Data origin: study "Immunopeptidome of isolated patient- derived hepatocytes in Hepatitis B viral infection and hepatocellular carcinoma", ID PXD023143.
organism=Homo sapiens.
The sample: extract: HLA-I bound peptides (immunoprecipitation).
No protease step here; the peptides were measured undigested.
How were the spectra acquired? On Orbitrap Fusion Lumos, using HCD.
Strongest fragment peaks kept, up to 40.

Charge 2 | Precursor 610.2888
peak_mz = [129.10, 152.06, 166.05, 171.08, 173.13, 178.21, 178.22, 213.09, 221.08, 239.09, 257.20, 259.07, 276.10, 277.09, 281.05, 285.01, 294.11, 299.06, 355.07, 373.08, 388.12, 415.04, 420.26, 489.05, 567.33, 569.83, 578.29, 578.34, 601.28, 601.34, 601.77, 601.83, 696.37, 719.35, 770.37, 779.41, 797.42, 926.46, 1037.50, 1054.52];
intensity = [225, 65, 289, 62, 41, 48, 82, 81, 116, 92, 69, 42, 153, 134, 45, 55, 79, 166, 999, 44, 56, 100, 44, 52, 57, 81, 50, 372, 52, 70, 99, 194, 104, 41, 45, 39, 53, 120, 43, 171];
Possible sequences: {"KKYFETEQM(+15.99)": "99%"}
Error: +3.3 ppm | Share of listed intensity explained: 33% | Bond coverage: 7 of 8 | Source protein: F-BAR and double SH3 domains protein 2 (FCHSD2, O94868) | Protein positions: 153-161 | Protein's organism: Homo sapiens | Neutral mass: 1218.563 Da | Order taken from the database: none
Ion assignments: 166.05 (y1) | 294.11 (y2) | 257.20 (b2) | 420.26 (b3) | 567.33 (b4) | 696.37 (b5) | 797.42 (b6) | 926.46 (b7) | 1054.52 (b8) | 276.10 (y2-H2O) | 277.09 (y2-NH3) | 779.41 (b6-H2O) | 1037.50 (b8-NH3) | 578.29 (precursor-CH4SO²⁺) | 601.28 (precursor-H2O²⁺) | 601.77 (precursor-NH3²⁺)